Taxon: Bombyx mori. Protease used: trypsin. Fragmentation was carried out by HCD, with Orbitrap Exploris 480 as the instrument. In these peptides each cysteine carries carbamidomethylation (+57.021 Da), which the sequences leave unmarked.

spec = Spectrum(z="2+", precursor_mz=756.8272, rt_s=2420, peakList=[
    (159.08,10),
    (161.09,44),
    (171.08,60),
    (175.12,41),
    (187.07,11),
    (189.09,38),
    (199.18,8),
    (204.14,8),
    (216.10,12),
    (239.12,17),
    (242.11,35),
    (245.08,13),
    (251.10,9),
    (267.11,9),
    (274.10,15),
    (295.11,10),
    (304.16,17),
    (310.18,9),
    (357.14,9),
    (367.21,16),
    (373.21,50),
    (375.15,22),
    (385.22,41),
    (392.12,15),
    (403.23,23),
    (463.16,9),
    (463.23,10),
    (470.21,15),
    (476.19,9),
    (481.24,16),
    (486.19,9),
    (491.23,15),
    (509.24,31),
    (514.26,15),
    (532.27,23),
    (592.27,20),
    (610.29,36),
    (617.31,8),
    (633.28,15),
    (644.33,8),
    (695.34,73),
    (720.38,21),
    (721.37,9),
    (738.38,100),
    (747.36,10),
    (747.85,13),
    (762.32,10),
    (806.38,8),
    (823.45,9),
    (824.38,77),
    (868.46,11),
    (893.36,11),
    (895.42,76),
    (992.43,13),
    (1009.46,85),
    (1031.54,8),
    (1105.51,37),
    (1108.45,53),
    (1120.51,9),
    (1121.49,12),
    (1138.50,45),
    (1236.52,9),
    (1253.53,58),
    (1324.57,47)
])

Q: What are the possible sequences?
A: TSADENAEYEVER (0.99)

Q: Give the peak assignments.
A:
| m/z | ion |
|---|---|
| 1009.46 | y8 |
| 824.38 | y6 |
| 895.42 | y7 |
| 695.34 | y5 |
| 171.08 | b2-H2O |
| 1253.53 | y10 |
| 1324.57 | y11 |
| 1138.50 | y9 |
| 161.09 | a2 |
| 385.22 | y3-H2O |
| 175.12 | y1 |
| 189.09 | b2 |
| 242.11 | b3-H2O |
| 403.23 | y3 |
| 532.27 | y4 |
| 375.15 | b4 |
| 304.16 | y2 |
| 274.10 | SAD internal |
| 514.26 | y4-H2O |
| 245.08 | DE internal |
| 992.43 | y8-NH3 |
| 1121.49 | y9-NH3 |
| 187.07 | AD internal |
| 159.08 | SA internal |
| 357.14 | b4-H2O |
| 486.19 | b5-H2O |